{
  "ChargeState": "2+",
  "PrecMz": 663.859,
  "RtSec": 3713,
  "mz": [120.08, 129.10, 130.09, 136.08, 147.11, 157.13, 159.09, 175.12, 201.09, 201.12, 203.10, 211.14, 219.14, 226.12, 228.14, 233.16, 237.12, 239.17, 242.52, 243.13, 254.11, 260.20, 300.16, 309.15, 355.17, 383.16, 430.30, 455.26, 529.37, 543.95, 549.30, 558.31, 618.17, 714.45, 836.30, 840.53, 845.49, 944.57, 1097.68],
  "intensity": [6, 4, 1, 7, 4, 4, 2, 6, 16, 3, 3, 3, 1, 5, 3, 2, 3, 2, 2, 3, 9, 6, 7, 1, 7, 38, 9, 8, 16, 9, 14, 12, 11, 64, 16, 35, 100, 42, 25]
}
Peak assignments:
| m/z | ion |
|---|---|
| 129.10 | y1-H2O |
| 130.09 | y1-NH3 |
| 147.11 | y1 |
| 201.09 | int(AE) |
| 226.12 | a3 |
| 228.14 | int(QV) |
| 254.11 | b3 |
| 260.20 | y2 |
| 383.16 | b4 |
| 430.30 | y4 |
| 529.37 | y5 |
| 714.45 | y7 |
| 845.49 | y8 |
Best hit: [-17.0265]-QAAEVMGQVGIIK
Est. probability: 0.99
Modifications: cyclisation to pyroglutamate on the N-terminus; Elemental formula: C58H99N15O18S; Theoretical neutral mass: 1325.7013 Da; Bonds covered: 8 of 12; Protein: V-type proton ATPase subunit H (CHLRE_01g027800v5, A8HQ97); Protein positions: 252-264; Organism: Chlamydomonas reinhardtii; Measured neutral mass: 1325.703 Da; Residues the ladder does not order: Q1-A3, G7-Q8, G10-I11

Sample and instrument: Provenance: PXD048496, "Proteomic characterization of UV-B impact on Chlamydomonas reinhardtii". Origin (species): Chlamydomonas reinhardtii. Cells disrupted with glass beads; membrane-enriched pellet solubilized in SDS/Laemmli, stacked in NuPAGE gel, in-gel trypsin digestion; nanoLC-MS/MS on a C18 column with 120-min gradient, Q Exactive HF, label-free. The sample: material: cells, membrane-enriched pellet; treatment: UV-B; time: 16 h; medium: High Salt Medium. The digestion used trypsin. The instrument in this experiment was Q Exactive HF.